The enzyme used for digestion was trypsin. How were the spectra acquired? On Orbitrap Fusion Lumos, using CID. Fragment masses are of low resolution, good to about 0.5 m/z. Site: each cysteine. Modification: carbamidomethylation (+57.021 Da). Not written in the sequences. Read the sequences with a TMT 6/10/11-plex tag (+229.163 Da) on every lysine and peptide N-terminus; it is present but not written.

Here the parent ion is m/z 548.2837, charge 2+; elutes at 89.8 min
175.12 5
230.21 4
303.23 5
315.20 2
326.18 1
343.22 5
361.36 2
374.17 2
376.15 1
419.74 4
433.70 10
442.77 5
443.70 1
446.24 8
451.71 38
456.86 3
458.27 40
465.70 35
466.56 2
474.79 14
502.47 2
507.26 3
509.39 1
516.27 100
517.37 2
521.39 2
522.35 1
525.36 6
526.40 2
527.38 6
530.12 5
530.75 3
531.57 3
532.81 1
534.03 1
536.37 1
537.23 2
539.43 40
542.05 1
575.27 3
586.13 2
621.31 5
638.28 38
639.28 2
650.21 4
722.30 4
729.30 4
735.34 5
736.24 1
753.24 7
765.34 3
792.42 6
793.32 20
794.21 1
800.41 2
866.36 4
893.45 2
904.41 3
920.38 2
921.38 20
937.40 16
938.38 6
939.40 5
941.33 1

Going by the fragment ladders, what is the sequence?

Precursor: m/z 548.2837; charge: 2+; neutral mass: 1094.553 Da.

With water plus a proton (19.018) as the starting point, the y ladder from the C-terminus reads:
y1 175.12: +156.10 = R
y 638.28: +463.16 = residues not identified by this step
y 753.24: +114.96 = D
MH+ exceeds the last y ion by 342.32, corresponding to L/I with the terminal +229.16

Stepping through the b ions from the N-terminus, beginning from a proton (1.007):
b1 343.22: +342.21 = L/I with the terminal +229.16
b2 458.27: +115.05 = D
b3 621.31: +163.04 = Y
b5 792.42: +171.11 = a gap that fits G + N (order open)
b6 921.38: +128.96 = E
Whole peptide (MH+, less water) minus the last b ion: 156.17 = R

Reading, N- to C-terminus: LDY<171.11>ER (unresolved stretches are given as masses). L stands for leucine or isoleucine, which have the same mass.

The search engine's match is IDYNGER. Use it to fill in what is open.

Gap 171.11 -> NG (171.064)
The whole peptide comes to 1094.556 Da, against 1094.553 measured.

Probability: 0.99
Peaks accounted for:
- y1, 175.12
- b1, 343.22
- b2, 458.27
- precursor-18^2, 539.43
- b3, 621.31
- y5, 638.28
- y5 iso1, 639.28
- y6, 753.24
- b5, 792.42
- a6, 893.45
- b6-17, 904.41
- b6, 921.38